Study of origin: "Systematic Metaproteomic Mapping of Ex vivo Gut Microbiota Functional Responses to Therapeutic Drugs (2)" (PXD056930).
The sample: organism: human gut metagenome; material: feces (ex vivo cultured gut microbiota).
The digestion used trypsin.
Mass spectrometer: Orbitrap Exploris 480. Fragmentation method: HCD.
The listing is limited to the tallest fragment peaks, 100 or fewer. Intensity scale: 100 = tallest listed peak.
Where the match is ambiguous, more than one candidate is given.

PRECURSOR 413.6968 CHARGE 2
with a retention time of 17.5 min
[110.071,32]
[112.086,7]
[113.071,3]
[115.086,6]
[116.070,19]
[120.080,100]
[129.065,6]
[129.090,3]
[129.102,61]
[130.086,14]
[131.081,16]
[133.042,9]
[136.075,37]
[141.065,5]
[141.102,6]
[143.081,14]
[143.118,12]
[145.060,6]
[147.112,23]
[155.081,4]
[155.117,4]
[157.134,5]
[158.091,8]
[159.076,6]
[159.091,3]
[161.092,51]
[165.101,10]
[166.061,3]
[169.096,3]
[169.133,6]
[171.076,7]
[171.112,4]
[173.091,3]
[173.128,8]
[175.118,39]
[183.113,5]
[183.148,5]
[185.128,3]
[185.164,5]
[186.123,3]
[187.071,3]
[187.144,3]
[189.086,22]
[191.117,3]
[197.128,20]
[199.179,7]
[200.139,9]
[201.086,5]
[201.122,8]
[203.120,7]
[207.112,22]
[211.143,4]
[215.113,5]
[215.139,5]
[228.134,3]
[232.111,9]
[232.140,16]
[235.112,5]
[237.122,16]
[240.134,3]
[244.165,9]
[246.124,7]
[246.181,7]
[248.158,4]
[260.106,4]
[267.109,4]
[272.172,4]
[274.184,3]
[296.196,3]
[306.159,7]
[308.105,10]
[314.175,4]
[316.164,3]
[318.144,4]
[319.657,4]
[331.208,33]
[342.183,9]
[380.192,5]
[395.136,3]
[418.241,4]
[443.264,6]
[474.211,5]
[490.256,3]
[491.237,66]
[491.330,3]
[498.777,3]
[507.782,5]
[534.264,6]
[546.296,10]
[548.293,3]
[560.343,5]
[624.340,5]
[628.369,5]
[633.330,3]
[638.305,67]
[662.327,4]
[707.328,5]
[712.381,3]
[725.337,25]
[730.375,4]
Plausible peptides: {"TSFC(+57.02)VGR": "secure"}
Modifications: carbamidomethylation on C4
Elemental formula: C34H55N11O11S
Monoisotopic mass: 825.3803 Da
Matched intensity: 46%
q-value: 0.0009
Order not shown by the fragments: none
Assignments:
mz,ion
112.086,R-NH3 immonium
120.080,F immonium
133.042,C(cam) immonium
158.091,y1-NH3
161.092,a2
171.076,b2-H2O
175.118,y1
189.086,b2
215.113,y2-NH3
232.111,int. C(+57.02)V-CO
232.140,y2
246.124,y4++
260.106,int. C(+57.02)V
308.105,int. FC(+57.02)
318.144,b3-H2O
319.657,y5++
331.208,y3
395.136,int. SFC(+57.02)
474.211,y4-NH3
491.237,y4
638.305,y5
707.328,y6-H2O
725.337,y6